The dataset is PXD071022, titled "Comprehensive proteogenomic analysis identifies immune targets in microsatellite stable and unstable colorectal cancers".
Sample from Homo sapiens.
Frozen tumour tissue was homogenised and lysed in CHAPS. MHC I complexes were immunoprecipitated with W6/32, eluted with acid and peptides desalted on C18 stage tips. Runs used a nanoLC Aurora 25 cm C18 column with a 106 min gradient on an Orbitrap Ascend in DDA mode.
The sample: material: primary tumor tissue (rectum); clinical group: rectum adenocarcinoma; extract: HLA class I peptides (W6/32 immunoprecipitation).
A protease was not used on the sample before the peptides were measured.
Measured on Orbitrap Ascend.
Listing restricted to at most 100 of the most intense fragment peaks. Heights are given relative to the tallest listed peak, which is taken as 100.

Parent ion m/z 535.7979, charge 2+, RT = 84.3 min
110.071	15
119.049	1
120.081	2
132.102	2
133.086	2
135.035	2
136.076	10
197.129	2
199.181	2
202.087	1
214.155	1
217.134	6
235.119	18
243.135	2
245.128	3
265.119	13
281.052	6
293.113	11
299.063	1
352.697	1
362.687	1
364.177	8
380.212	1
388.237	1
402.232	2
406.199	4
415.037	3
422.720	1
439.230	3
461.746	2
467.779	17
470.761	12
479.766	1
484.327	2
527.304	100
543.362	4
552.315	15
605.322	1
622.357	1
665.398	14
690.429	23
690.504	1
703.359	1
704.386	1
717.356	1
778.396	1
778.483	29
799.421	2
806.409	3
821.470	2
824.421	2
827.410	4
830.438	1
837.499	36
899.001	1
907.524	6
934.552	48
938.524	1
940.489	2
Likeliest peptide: YELIITRY [0.99]
Modified residues: none
Formula: C51H79N11O14
Precursor error: +0.4 ppm
Backbone bonds with an ion: 5 of 7
Measured neutral mass: 1069.581 Da
Order not shown by the fragments: T6-Y8
Ions assigned: 136.076 imm. Y, 265.119 a2, 293.113 b2, 406.199 b3, 439.230 y3, 484.327 IITR internal, 552.315 y4, 665.398 y5, 778.483 y6, 907.524 y7
Probable second peptide in the scan: HPFFGRVVL, 2+, precursor 536.31. Ions: 132.102 y1, 235.119 b2, 543.362 y5, 690.429 y6, 837.499 y7, 934.552 y8